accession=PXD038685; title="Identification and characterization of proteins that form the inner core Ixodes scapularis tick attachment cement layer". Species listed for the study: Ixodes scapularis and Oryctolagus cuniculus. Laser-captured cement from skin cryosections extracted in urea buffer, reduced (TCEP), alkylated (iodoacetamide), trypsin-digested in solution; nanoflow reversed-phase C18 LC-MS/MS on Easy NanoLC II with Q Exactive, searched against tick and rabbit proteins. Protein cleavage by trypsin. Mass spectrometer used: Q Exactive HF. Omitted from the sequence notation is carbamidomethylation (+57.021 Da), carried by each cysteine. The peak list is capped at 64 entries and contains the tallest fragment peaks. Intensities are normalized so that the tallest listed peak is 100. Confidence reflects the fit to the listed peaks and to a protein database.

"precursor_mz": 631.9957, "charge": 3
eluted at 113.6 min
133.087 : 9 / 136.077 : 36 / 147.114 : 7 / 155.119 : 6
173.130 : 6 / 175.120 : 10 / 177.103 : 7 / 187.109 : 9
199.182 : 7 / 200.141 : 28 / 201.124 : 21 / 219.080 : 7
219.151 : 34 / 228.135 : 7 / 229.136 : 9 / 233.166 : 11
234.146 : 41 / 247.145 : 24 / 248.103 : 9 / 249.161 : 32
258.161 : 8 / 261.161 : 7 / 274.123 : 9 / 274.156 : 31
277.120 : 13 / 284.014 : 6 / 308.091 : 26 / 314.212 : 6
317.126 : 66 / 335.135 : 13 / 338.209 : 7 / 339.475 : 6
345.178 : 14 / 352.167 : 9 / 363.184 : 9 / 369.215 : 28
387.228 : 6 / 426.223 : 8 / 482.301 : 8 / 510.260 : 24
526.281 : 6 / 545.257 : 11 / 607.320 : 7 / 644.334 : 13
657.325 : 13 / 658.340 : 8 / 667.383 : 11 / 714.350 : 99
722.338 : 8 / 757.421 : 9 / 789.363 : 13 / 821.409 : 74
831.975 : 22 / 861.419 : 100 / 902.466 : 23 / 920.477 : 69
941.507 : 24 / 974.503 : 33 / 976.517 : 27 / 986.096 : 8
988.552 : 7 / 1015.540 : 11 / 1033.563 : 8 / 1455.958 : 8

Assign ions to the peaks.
{"immonium Y": 136.077, "y1": 147.114, "internal-LS-CO": 173.130, "internal-LS": 201.124, "internal-IF-CO": 233.166, "y2": 234.146, "a2": 249.161, "internal-IF": 261.161, "internal-FE": 277.120, "y3-H2O": 345.178, "internal-FGF": 352.167, "y4": 510.260, "y11++": 644.334, "y5": 657.325, "y6": 714.350, "b6": 722.338, "b7": 821.409, "y7": 861.419, "b8-H2O": 902.466, "b8": 920.477, "y8": 974.503, "b9": 1033.563}

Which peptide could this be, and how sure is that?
{"YLSKDDVVIFGFFESK": 0.99}

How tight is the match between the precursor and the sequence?
Compared with the calculated m/z (631.9926), the error amounts to +4.9 ppm.